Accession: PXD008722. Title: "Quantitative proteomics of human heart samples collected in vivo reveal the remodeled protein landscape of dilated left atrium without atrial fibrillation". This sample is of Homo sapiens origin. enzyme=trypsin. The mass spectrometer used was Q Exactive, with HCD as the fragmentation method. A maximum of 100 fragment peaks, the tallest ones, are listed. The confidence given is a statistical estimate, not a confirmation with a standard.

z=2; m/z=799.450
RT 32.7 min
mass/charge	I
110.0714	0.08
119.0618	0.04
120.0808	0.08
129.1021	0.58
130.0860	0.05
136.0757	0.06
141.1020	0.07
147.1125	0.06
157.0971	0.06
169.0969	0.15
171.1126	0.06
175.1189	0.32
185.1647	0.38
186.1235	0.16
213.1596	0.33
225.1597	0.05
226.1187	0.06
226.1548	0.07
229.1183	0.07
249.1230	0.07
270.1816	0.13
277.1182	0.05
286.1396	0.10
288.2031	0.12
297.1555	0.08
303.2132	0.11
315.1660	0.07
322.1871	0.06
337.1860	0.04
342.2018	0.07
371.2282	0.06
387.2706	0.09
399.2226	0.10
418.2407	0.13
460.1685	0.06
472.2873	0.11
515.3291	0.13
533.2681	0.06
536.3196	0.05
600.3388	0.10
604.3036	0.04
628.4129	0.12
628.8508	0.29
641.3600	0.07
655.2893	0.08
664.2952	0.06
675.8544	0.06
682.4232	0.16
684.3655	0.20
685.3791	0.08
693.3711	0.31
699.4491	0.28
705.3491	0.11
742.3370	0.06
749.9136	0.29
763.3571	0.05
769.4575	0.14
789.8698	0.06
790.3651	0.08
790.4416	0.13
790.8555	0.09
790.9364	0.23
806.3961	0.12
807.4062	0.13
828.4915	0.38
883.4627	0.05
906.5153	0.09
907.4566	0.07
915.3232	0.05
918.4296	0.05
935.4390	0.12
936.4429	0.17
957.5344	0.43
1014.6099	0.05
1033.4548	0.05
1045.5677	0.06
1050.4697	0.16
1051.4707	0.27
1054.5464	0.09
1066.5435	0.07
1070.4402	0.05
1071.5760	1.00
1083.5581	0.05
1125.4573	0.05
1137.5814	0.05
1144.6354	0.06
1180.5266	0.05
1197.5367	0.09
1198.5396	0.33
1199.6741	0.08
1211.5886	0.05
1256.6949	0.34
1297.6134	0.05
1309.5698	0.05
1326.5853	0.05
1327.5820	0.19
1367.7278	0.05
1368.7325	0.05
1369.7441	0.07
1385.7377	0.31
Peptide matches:
1) VLEGKNEEALQVLR [near certain]
PTMs: none
Calculated monoisotopic mass: 1596.8835 Da
Bonds covered: 13 of 13
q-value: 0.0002
Protein match: Coiled-coil domain-containing protein 69 (CCDC69, A6NI79)
Location: 96-109
Organism: Homo sapiens
Observed mass: 1596.885 Da
Residues whose order the peaks leave open: none
Peak labels: 175.1189 y(1), 185.1647 a(2), 186.1235 GK internal, 213.1596 b(2), 288.2031 y(2), 297.1555 EGK-H2O internal, 315.1660 EGK internal, 342.2018 b(3), 371.2282 a(4), 387.2706 y(3), 399.2226 b(4), 515.3291 y(4), 600.3388 y(10)++, 628.4129 y(5), 628.8508 y(11)++, 641.3600 b(6), 682.4232 y(6)-NH3, 684.3655 y(12)-H2O++, 693.3711 y(12)++, 699.4491 y(6), 749.9136 y(13)++, 790.4416 parent-H2O++, 790.9364 parent-NH3++, 828.4915 y(7), 957.5344 y(8), 1054.5464 y(9)-NH3, 1066.5435 b(10)-NH3, 1071.5760 y(9), 1083.5581 b(10), 1199.6741 y(10), 1256.6949 y(11), 1367.7278 y(12)-H2O, 1368.7325 y(12)-H2O isotope, 1369.7441 y(12)-H2O 2nd isotope, 1385.7377 y(12)